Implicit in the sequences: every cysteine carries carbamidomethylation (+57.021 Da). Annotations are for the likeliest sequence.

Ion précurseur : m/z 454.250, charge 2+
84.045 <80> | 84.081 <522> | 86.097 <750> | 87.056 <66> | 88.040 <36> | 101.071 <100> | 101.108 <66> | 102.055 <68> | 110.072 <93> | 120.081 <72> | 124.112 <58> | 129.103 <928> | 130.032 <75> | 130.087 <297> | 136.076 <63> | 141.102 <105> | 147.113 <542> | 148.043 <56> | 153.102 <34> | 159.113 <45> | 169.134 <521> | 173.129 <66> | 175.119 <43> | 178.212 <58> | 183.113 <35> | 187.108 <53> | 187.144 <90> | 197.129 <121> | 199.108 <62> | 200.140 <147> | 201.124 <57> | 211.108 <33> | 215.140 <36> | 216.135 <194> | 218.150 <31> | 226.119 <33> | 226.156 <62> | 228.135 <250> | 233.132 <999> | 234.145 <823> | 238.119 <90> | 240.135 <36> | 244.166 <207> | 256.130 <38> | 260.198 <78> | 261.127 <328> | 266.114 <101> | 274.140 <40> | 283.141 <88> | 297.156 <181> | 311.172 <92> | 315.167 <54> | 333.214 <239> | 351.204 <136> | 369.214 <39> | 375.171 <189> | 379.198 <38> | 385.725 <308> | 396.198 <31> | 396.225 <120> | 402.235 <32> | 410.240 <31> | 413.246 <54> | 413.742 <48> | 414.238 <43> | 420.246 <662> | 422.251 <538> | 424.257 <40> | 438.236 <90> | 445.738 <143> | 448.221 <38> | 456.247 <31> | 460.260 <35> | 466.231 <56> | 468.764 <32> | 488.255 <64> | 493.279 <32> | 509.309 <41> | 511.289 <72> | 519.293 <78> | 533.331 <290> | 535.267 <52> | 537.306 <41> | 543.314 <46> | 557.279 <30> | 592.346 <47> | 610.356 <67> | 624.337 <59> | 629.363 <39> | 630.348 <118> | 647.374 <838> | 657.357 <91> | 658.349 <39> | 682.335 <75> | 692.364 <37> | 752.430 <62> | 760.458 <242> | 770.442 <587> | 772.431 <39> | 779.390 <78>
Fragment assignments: 147.113 y(1) | 234.145 y(2) | 333.214 y(3) | 420.246 y(4) | 533.331 y(5) | 647.374 y(6) | 760.458 y(7) | 261.127 b(2) | 375.171 b(3) | 488.255 b(4) | 129.103 y(1)-H2O | 130.087 y(1)-NH3 | 216.135 y(2)-H2O | 402.235 y(4)-H2O | 629.363 y(6)-H2O | 630.348 y(6)-NH3 | 197.129 b(2)-CH4SO | 311.172 b(3)-CH4SO | 424.257 b(4)-CH4SO | 511.289 b(5)-CH4SO | 557.279 b(5)-H2O | 610.356 b(6)-CH4SO | 233.132 a(2) | 460.260 a(4) | 422.251 p-CH4SO 2+ | 445.738 p-NH3 2+ | 159.113 int. SV-CO | 173.129 int. IS-CO | 183.113 int. IS-H2O | 187.108 int. SV | 200.140 int. LN-CO | 201.124 int. IS | 228.135 int. LN | 256.130 int. SVS-H2O | 274.140 int. SVS | 297.156 int. NIS-H2O | 315.167 int. NIS | 414.238 int. NISV | 84.081 imm K-NH3 | 86.097 imm L/I | 87.056 imm N | 101.108 imm K
Call: M(+15.99)LNISVSK
Reliability: confident
Also possible: n/a
Modified residues: oxidation on M1

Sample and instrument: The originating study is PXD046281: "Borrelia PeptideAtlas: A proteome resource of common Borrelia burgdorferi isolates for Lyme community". The specimen is from Borreliella burgdorferi. Recorded for this sample: run type: fraction series; strain: B31-5A4; extract: total proteome, high pH reversed-phase fractionation; fraction: fraction 3.